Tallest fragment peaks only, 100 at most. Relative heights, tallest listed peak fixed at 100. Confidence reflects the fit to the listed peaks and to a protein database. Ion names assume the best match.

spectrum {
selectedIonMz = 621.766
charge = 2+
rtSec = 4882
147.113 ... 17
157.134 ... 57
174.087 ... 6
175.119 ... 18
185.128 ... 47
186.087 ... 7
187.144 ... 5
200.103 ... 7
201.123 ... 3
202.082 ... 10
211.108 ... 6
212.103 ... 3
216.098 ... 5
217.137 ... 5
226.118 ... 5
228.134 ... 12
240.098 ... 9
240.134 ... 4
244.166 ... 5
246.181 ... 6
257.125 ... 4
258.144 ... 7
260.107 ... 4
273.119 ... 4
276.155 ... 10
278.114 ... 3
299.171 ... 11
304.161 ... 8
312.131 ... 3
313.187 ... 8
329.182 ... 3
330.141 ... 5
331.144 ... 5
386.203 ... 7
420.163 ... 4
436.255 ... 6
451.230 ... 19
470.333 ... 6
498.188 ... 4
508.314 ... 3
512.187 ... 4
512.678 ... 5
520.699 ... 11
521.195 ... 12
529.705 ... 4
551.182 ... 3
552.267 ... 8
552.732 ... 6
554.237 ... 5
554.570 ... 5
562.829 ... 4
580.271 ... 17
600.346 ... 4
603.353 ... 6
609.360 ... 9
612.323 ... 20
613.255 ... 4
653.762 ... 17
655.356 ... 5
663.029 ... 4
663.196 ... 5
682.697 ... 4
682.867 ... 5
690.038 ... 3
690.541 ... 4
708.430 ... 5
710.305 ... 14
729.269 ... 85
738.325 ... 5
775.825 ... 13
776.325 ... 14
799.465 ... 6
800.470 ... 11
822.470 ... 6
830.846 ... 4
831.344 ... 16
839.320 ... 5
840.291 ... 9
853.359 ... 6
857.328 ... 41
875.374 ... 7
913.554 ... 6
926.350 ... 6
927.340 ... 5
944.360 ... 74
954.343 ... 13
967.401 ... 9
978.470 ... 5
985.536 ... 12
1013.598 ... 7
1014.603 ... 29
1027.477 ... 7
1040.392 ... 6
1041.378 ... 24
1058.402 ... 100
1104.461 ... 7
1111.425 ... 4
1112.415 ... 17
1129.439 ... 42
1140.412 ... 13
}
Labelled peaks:
ion	m/z
a(2)	157.134
internal NS-CO	174.087
y(1)	175.119
b(2)	185.128
internal AN	186.087
internal NS	202.082
internal SQ	216.098
internal ANS	273.119
b(3)	299.171
y(2)	304.161
internal NSQ-H2O	312.131
internal NSQ	330.141
b(4)	386.203
y(6)-H2O^2	420.163
y(3)	451.230
y(8)-H2O^2	520.699
y(8)-NH3^2	521.195
y(8)^2	529.705
y(4)	580.271
parent-NH3^2	613.255
y(5)	729.269
y(6)-H2O	839.320
y(6)	857.328
y(7)-H2O	926.350
y(7)-NH3	927.340
y(7)	944.360
y(8)-H2O	1040.392
y(8)-NH3	1041.378
y(8)	1058.402
y(9)-H2O	1111.425
y(9)-NH3	1112.415
y(9)	1129.439
ID: LANSQC(+45.99)EFER
Reliability: confident, 99%
PTMs: methylthio (MMTS) blocking on C6
Molecular formula: C50H79N15O18S2
Explained intensity: 57%
Backbone bonds with an ion: 9 of 9
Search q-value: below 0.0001
Protein match: Bromodomain-containing protein 7 (Brd7, O88665)
Protein positions: 333-342
Taxon: Mus musculus
Probable co-eluting peptide: LAQMISDHNDADFEEK/3 at m/z 621.61, with y(1) 147.113, y(2) 276.155, b(3) 313.187, y(4) 552.267, y(6) 738.325, y(7) 853.359, y(8) 967.401, y(9) 1104.461

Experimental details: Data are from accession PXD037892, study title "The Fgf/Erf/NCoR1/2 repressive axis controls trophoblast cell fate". Sample source (organism): Mus musculus. Sample details: strain: TSGFP trophoblast stem cell line; material: trophoblast stem cells; genotype: Tbl1x-3xFlag overexpression; treatment: PD0325901; dose: 3 µM; extract: anti-FLAG co-immunoprecipitation of nuclear extract, on-bead digest; method: Orbitrap Fusion Lumos. Enzymatic digestion was performed using trypsin. Fragmentation type: HCD.